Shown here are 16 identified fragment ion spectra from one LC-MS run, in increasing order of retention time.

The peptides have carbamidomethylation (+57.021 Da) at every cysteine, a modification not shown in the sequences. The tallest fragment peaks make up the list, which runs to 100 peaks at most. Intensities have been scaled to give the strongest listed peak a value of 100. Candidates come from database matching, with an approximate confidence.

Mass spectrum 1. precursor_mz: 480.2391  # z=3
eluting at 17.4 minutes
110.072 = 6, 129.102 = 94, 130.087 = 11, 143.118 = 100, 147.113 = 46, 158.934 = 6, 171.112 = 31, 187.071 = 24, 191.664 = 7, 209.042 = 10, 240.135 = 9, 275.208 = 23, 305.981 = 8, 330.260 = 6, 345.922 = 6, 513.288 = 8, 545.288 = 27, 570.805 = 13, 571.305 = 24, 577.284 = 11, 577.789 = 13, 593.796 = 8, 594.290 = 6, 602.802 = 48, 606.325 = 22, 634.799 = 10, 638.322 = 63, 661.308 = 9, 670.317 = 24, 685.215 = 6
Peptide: VADAM(+15.99)KQM(+15.99)QEKK
Probability correct: 0.90
Error: -0.1 ppm
Peaks accounted for:
y1-H2O+	129.10
y1-NH3+	130.09
a2+	143.12
y1+	147.11
b2+	171.11
y2+	275.21
y9-CH4SO++	545.29
y9++	577.28
y9++ M+1	577.79
y10-CH4SO++	602.80
y10++	634.80
y11-CH4SO++	638.32
y11-H2O++	661.31
y11++	670.32

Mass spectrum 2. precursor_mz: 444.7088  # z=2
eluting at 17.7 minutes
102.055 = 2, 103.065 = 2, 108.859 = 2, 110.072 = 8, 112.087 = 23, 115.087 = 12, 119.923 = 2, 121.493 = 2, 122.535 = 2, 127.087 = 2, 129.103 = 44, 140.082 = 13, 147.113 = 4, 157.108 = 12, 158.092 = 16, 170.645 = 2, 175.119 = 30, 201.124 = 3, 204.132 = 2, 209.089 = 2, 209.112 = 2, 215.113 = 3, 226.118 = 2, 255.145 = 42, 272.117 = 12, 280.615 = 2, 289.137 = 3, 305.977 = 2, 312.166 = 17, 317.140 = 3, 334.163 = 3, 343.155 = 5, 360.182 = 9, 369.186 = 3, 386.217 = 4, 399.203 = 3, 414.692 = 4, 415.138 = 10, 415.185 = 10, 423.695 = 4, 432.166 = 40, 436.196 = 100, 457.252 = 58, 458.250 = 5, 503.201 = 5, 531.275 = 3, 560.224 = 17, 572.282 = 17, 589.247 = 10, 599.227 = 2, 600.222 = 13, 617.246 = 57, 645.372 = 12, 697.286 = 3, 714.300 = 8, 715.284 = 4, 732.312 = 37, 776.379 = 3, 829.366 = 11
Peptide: RCDAGGPR
Probability correct: 0.99
Error: -0.2 ppm
Peaks accounted for:
imm R-NH3	112.09
y1-H2O+	157.11
y1-NH3+	158.09
y1+	175.12
y2-NH3+	255.15
b5++	280.62
y3-NH3+	312.17
b2+	317.14
y4-NH3+	369.19
y4+	386.22
b3-NH3+	415.14
b3+	432.17
p-NH3++	436.20
y5+	457.25
b4+	503.20
b5+	560.22
y6+	572.28
b6-NH3+	600.22
b6+	617.25
b7+	714.30
y7-NH3+	715.28
y7+	732.31

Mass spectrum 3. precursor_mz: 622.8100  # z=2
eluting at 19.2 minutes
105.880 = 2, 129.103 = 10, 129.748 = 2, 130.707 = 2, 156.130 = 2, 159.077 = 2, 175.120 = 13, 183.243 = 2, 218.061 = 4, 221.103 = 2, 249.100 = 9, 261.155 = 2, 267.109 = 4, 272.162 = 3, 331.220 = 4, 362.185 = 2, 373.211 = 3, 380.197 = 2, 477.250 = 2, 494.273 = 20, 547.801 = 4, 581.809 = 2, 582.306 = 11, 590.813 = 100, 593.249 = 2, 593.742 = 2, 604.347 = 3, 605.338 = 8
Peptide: SALTQHM(+15.99)ERR
Probability correct: 0.90
Error: -3.0 ppm
Peaks accounted for:
b2+	159.08
y1+	175.12
b3+	272.16
y2+	331.22
b4+	373.21
p-CH4SO++	590.81

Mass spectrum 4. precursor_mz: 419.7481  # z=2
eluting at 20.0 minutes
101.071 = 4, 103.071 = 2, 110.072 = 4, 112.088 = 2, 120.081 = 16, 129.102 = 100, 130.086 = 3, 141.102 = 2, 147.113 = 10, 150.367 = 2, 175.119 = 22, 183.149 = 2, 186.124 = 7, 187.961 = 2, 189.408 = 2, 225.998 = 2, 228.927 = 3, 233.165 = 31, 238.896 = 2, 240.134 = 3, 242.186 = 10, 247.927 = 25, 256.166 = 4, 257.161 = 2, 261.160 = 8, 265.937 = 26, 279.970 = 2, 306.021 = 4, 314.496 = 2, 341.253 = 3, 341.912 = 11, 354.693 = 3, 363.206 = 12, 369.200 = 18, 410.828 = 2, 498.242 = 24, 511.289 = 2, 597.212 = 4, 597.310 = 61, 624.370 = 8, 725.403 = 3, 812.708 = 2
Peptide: LKVEGHR
Probability correct: 0.99
Error: -0.5 ppm
Peaks accounted for:
imm H	110.07
imm R-NH3	112.09
y1+	175.12
b2+	242.19
b3+	341.25
y6-NH3++	354.69
y6++	363.21
y3+	369.20
y4+	498.24
y5+	597.31
y6+	725.40

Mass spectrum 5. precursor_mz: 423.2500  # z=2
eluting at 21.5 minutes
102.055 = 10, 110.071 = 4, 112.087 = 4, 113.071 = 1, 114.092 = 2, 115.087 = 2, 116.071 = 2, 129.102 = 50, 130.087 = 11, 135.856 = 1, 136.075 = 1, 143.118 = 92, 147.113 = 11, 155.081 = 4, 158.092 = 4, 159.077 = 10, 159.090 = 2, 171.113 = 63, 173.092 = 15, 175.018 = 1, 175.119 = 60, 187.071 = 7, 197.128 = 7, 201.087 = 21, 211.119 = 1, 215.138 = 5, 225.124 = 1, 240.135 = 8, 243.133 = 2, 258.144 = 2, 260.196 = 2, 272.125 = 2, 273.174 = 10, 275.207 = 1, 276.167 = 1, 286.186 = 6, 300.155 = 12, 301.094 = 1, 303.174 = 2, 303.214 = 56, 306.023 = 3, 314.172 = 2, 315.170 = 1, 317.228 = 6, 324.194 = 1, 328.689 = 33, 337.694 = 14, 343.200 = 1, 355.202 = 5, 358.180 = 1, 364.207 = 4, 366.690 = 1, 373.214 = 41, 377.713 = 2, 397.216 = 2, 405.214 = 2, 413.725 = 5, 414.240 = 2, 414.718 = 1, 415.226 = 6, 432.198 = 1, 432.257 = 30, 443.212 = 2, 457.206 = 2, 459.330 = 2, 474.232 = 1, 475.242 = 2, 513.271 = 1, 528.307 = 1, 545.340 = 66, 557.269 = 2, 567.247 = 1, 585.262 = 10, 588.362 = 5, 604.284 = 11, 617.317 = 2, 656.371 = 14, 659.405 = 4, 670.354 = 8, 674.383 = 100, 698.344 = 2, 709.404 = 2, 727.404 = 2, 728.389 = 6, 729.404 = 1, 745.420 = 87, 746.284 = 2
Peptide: VAELEKR with an M+1 precursor
Probability correct: 0.85
Other candidates: IGSREKR, 0.10
Peaks accounted for, taking the likeliest candidate:
imm E	102.06
imm R-NH3	112.09
a2+	143.12
y1-NH3+	158.09
b2+	171.11
internal AE-CO	173.09
y1+	175.12
internal AE	201.09
internal EL-CO	215.14
internal EL-H2O	225.12
internal EK-H2O	240.14
internal EL	243.13
internal EK	258.14
y4++	273.17
y2-NH3+	286.19
b3+	300.16
y2+	303.21
internal AEL	314.17
y5-H2O++	328.69
y5++	337.69
y6-H2O++	364.21
y6++	373.21
y3-NH3+	415.23
y3+	432.26
internal AELE	443.21
y4+	545.34
y5-H2O+	656.37
y5+	674.38
y6-H2O+	727.40
y6-NH3+	728.39
y6+	745.42

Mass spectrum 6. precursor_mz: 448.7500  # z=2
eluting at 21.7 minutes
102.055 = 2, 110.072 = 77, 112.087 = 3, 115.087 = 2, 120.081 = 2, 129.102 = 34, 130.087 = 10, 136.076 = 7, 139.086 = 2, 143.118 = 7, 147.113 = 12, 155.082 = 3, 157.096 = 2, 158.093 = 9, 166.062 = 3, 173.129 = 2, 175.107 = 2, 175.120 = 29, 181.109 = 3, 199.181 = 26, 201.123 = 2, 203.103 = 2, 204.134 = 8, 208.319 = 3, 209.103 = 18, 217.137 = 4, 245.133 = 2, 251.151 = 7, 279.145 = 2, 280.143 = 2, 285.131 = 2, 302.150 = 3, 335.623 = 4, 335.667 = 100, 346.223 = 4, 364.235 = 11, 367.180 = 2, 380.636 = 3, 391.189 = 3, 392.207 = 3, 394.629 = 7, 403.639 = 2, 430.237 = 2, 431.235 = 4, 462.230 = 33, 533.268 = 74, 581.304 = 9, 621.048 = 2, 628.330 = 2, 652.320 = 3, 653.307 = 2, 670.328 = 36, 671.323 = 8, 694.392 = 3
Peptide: LIHAASER
Probability correct: 0.99
Error: -2.4 ppm
Peaks accounted for:
imm E	102.06
imm H	110.07
imm R-NH3	112.09
y1-NH3+	158.09
y1+	175.12
internal HA-CO	181.11
a2+	199.18
internal HA	209.10
internal IH	251.15
internal HAA	280.14
y6++	335.67
b3-H2O+	346.22
b3+	364.24
y3+	391.19
y7++	392.21
y4+	462.23
y5+	533.27
y6-H2O+	652.32
y6-NH3+	653.31
y6+	670.33

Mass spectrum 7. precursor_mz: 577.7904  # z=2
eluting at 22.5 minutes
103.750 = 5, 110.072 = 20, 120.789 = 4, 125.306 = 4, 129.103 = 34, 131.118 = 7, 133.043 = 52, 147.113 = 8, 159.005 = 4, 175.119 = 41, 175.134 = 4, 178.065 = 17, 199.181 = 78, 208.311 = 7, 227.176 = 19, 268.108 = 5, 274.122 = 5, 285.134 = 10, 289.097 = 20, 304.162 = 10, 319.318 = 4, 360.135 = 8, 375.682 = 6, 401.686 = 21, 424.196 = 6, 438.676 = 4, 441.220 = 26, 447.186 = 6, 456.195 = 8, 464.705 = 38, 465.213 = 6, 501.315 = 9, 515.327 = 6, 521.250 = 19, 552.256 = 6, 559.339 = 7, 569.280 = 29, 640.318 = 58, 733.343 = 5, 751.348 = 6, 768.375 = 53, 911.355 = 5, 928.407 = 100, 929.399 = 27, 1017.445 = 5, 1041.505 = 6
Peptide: LLCQAQHER
Probability correct: 0.99
Error: +0.0 ppm
Peaks accounted for:
imm H	110.07
imm C(cam)	133.04
y1+	175.12
a2+	199.18
b2+	227.18
internal LC	274.12
internal CQ	289.10
y2+	304.16
internal CQA	360.14
y6-H2O++	375.68
y3-NH3+	424.20
y3+	441.22
y7-NH3++	456.20
y7++	464.71
y8++	521.25
y4-NH3+	552.26
y4+	569.28
y5+	640.32
y6-NH3+	751.35
y6+	768.38
y7+	928.41

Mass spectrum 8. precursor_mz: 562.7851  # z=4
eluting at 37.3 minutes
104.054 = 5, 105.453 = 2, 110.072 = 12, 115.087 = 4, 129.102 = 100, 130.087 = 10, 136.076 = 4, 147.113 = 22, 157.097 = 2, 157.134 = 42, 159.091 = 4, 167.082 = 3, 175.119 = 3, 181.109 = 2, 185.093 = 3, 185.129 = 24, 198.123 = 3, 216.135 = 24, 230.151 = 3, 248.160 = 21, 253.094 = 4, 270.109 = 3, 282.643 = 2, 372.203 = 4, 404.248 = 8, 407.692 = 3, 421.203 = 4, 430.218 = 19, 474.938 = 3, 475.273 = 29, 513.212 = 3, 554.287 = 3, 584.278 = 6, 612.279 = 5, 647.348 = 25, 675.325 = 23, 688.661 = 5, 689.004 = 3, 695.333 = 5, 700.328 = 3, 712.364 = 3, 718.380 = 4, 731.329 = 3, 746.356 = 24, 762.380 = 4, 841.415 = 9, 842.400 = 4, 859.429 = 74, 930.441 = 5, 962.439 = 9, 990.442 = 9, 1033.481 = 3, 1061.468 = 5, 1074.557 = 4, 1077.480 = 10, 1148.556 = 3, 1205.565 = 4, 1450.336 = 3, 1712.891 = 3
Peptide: IASGRPYNPSMSKPDGWGVTK
Probability correct: 0.90
Error: +0.3 ppm
Peaks accounted for:
imm M	104.05
y1-H2O+	129.10
y1-NH3+	130.09
imm Y	136.08
y1+	147.11
internal GV	157.10
a2+	157.13
imm W	159.09
internal PS-H2O	167.08
internal PS	185.09
b2+	185.13
internal SK-H2O	198.12
internal SK	216.14
y2-H2O+	230.15
y2+	248.16
internal PDG	270.11
y4+	404.25
b8++	430.22
internal PDGWGV	612.28
y6+	647.35
y19+++	688.66
y13++	695.33
y20+++	712.36
y7+	762.38
b8-H2O+	841.42
b8-NH3+	842.40
b8+	859.43
y10+	1074.56

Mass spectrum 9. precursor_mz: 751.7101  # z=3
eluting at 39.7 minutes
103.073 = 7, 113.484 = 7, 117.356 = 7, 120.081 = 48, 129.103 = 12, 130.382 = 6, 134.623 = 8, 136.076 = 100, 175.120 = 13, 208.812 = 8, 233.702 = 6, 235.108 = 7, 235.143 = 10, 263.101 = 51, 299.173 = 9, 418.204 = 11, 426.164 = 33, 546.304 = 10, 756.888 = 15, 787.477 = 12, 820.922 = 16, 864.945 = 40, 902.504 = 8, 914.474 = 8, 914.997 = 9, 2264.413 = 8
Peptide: FDYVAQQEQELDIKKNER
Probability correct: 0.90
Error: +0.5 ppm
Peaks accounted for:
imm F	120.08
imm Y	136.08
y1+	175.12
a2+	235.11
b2+	263.10
internal VAQ	299.17
y3+	418.20
b3+	426.16
y4+	546.30
y12-NH3++	756.89
y6+	787.48
y13-NH3++	820.92
y14++	864.95
y7+	902.50
y15++	914.47

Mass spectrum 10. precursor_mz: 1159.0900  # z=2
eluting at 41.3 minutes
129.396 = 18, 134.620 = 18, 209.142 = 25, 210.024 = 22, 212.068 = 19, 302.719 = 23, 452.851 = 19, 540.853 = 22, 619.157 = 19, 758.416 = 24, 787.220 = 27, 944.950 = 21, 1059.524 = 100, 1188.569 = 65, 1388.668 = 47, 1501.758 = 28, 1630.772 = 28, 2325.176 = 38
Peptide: AKPDFKELTVSNNDINEAGVR
Probability correct: 0.90
Error: -2.4 ppm
Peaks accounted for:
y7+	758.42
y19++	1059.52
y11+	1188.57
y13+	1388.67
y14+	1501.76
y15+	1630.77

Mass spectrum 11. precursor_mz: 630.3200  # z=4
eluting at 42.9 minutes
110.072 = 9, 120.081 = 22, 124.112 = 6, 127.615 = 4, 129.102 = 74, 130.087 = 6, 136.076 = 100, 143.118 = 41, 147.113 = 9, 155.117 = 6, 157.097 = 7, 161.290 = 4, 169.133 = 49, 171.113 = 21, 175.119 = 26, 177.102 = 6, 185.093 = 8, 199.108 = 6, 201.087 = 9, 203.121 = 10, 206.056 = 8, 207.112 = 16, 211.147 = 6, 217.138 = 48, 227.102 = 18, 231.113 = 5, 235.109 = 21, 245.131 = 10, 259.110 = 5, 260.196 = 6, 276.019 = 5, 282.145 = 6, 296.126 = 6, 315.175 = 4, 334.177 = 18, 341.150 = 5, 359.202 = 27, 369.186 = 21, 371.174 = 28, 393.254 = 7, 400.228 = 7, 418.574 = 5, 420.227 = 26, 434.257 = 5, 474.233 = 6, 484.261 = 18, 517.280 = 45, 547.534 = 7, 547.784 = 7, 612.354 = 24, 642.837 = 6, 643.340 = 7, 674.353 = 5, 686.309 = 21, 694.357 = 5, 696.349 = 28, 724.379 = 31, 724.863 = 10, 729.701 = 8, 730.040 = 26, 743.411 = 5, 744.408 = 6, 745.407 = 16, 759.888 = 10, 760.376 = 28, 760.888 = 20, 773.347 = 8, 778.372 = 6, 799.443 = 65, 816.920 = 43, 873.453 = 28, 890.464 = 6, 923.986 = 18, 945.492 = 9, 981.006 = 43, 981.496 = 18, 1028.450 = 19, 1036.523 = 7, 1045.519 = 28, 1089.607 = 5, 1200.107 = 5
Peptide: LMSPENTLLQPREEEGVKYER
Probability correct: 0.99
Error: -1.0 ppm
Peaks accounted for:
imm Y	136.08
y1+	175.12
y4+++	199.11
a2+	217.14
b2+	245.13
y11++	696.35
y18+++	729.70
y12++	760.38
b7+	773.35
y13++	816.92
y14++	873.45
y15++	923.99
y16++	981.01
b9-H2O+	981.50
y17-H2O++	1036.52
y17++	1045.52

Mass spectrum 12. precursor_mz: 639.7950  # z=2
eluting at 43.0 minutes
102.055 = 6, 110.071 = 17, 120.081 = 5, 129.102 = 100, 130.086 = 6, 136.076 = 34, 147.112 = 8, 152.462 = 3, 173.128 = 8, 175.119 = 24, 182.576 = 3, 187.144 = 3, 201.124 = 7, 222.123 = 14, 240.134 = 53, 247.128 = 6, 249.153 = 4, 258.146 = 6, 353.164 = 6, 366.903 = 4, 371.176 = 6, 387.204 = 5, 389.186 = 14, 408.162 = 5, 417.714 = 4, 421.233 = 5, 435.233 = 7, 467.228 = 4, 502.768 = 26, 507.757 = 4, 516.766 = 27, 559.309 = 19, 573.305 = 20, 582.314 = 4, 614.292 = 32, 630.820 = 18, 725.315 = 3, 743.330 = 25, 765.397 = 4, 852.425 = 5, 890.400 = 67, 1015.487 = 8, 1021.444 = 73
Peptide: EKMFEFYER
Probability correct: 0.99
Error: +0.3 ppm
Peaks accounted for:
a1+	102.06
imm F	120.08
imm Y	136.08
y1+	175.12
b2-H2O+	240.13
b2+	258.15
b3-H2O+	371.18
b3+	389.19
internal MFE	408.16
y3+	467.23
y4+	614.29
y5-H2O+	725.32
y5+	743.33
y6+	890.40
y7+	1021.44

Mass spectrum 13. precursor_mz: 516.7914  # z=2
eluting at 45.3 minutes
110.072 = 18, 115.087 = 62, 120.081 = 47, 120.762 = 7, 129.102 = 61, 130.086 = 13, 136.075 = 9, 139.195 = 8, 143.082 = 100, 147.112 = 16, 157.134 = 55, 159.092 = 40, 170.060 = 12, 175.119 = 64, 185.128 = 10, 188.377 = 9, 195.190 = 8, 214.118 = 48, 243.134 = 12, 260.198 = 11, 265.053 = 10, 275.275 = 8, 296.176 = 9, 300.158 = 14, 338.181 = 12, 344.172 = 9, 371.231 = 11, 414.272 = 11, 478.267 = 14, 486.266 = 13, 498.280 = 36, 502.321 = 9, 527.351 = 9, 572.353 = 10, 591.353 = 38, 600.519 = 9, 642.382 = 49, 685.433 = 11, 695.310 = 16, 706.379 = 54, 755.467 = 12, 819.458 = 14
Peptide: AAALDIAM(+15.99)IK
Probability correct: 0.99
Error: -0.3 ppm
Peaks accounted for:
a2+	115.09
y1-H2O+	129.10
y1-NH3+	130.09
b2+	143.08
y1+	147.11
b3+	214.12
y2+	260.20
y5++	296.18
y4-CH4SO+	414.27
y4+	478.27
y5-CH4SO+	527.35
y5+	591.35
y6-CH4SO+	642.38
y6+	706.38
y7-CH4SO+	755.47
y7+	819.46

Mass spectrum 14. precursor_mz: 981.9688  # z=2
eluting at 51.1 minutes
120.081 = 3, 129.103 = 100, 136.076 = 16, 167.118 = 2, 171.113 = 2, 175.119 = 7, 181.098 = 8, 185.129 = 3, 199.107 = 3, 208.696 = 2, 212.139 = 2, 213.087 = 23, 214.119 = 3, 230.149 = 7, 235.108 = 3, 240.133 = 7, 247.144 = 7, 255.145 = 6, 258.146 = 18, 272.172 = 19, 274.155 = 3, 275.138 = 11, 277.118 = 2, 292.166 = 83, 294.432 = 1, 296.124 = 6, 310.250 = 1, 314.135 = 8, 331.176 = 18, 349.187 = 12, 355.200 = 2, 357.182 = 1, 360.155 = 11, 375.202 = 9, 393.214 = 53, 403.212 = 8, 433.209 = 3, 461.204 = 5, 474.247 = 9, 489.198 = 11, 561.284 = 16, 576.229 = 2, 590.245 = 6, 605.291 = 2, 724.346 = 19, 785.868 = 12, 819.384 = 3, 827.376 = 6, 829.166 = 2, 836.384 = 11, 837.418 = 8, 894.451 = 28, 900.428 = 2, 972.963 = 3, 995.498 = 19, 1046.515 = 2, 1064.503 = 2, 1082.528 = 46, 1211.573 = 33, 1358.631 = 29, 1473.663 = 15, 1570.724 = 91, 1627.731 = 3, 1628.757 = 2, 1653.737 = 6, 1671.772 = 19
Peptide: YKTPDFESTGLYSAMPR
Probability correct: 0.99
Error: +1.9 ppm
Peaks accounted for:
imm F	120.08
imm Y	136.08
internal GL	171.11
y1+	175.12
internal TP-H2O	181.10
internal TP	199.11
internal KT-H2O	212.14
internal PD	213.09
internal KT	230.15
y2-NH3+	255.15
y2+	272.17
b2-H2O+	274.16
b2-NH3+	275.14
internal FE	277.12
b2+	292.17
internal TPD-H2O	296.12
internal TPD	314.14
internal PDF	360.16
b3-H2O+	375.20
b3+	393.21
y3+	403.21
internal TPDF	461.20
y4+	474.25
internal PDFE	489.20
y5+	561.28
internal PDFES	576.23
b5+	605.29
y6+	724.35
y14++	785.87
y15-H2O++	827.38
y15++	836.38
y7+	837.42
y8+	894.45
y16++	900.43
p-H2O++	972.96
y9+	995.50
y10+	1082.53
y11+	1211.57
y12+	1358.63
y13+	1473.66
y14+	1570.72
y15-H2O+	1653.74
y15+	1671.77

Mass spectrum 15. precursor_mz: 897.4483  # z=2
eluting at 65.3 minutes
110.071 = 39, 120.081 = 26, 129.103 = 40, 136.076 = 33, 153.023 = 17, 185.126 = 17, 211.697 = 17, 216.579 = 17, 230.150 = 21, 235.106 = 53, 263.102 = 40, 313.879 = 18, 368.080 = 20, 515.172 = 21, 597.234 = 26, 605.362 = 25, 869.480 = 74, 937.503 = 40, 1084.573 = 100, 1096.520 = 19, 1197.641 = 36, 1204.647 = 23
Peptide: DFGNYLFNFASAATKK
Probability correct: 0.90
Error: +2.0 ppm
Peaks accounted for:
imm F	120.08
y1-H2O+	129.10
imm Y	136.08
internal TK	230.15
a2+	235.11
b2+	263.10
b5+	597.23
y6+	605.36
y9+	937.50
y10+	1084.57
y11+	1197.64

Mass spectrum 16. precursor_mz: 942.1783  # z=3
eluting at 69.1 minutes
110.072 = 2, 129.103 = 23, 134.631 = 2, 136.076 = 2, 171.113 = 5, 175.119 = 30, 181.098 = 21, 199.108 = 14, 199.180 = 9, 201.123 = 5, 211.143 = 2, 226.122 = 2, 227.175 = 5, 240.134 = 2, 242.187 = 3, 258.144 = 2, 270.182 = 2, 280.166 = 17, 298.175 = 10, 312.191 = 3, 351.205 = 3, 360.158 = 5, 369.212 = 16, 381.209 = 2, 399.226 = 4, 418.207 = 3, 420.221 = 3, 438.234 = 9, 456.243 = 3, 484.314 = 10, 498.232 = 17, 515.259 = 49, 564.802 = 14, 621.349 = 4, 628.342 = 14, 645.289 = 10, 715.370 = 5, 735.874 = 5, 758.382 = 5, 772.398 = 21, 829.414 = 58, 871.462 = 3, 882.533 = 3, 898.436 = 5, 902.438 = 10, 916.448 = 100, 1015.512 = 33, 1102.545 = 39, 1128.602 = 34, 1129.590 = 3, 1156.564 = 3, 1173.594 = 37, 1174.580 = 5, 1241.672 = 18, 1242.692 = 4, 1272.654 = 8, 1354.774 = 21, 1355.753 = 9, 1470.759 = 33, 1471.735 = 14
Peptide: LIKEPTSLMDILPTVASVSGGSLPQDR
Probability correct: 0.99
Error: +2.8 ppm
Peaks accounted for:
internal VA	171.11
y1+	175.12
internal PT-H2O	181.10
internal PT	199.11
a2+	199.18
internal SL	201.12
internal LP	211.14
b2+	227.18
internal KE-H2O	240.13
internal IK	242.19
internal KE	258.14
internal PTV-H2O	280.17
internal PTV	298.18
internal LPT	312.19
internal LMD	360.16
internal PTVA	369.21
internal PTSL	399.23
y3+	418.21
internal KEPT	456.24
b4+	484.31
y4-NH3+	498.23
y4+	515.26
b10++	564.80
b11++	621.35
y5+	628.34
internal PTSLMD	645.29
y6+	715.37
y15++	735.87
y7+	772.40
y8+	829.41
b8+	882.53
y9-H2O+	898.44
y9+	916.45
y10+	1015.51
y11+	1102.55
b10+	1128.60
y12-NH3+	1156.56
y12+	1173.59
b11+	1241.67
y13+	1272.65
b12+	1354.77
y15+	1470.76

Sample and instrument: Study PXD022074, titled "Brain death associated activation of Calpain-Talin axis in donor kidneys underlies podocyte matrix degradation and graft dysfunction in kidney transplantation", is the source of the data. The sample was obtained from Homo sapiens. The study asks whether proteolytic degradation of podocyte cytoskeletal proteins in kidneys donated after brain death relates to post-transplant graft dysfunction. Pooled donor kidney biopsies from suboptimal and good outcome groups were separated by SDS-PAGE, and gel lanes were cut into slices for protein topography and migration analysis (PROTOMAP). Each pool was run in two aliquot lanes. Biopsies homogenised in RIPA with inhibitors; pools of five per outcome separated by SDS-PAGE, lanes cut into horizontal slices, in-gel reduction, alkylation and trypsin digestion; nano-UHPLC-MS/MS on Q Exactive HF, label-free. Recorded for this sample: run type: fraction series; material: kidney cortex biopsy, pooled; fraction: gel slice 14. Protein digestion was performed with trypsin. Recorded on Q Exactive HF.